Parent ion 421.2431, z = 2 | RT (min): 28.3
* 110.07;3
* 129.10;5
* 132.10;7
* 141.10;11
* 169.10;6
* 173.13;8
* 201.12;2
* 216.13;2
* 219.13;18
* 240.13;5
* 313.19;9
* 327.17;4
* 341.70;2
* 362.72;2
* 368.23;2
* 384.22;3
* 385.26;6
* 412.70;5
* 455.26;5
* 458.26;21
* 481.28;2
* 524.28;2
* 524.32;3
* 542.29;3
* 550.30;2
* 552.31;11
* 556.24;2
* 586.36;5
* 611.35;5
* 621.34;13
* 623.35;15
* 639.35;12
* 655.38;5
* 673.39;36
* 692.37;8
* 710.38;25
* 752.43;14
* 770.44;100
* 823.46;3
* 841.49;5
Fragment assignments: y1 (132.10), y2 (219.13), y5 (458.26), y6 (586.36), y7 (673.39), y8 (770.44), b2 (169.10), b4 (384.22), b5 (481.28), b6 (552.31), b7 (623.35), b8 (710.38), y2-H2O (201.12), y7-H2O (655.38), y8-H2O (752.43), b8-H2O (692.37), a2 (141.10), a6 (524.32), int(SK) (216.13), int(PAA) (240.13), int(PSK) (313.19), int(PAAS) (327.17), int(KPAA) (368.23)
Best candidate: APSKPAASI (prob. 99%)
Modified residues: none
Elemental formula: C37H64N10O12
Matched intensity: 79%
Bonds covered: 8 of 8
Protein match: SWI/SNF-related matrix-associated actin-dependent regulator of chromatin subfamily A member 5 (SMARCA5, O60264)
Taxon: Homo sapiens
Precursor neutral mass: 840.472 Da
Residues the ladder does not order: none

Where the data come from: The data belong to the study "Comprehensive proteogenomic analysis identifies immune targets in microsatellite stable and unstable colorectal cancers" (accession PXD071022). The specimen is from Homo sapiens. Recorded for this sample: material: primary tumor tissue (colon); clinical group: colorectal adenocarcinoma; extract: HLA class I peptides (W6/32 immunoprecipitation). Was there a digestion step? No, the peptides were measured without protease treatment. Recorded on Orbitrap Ascend.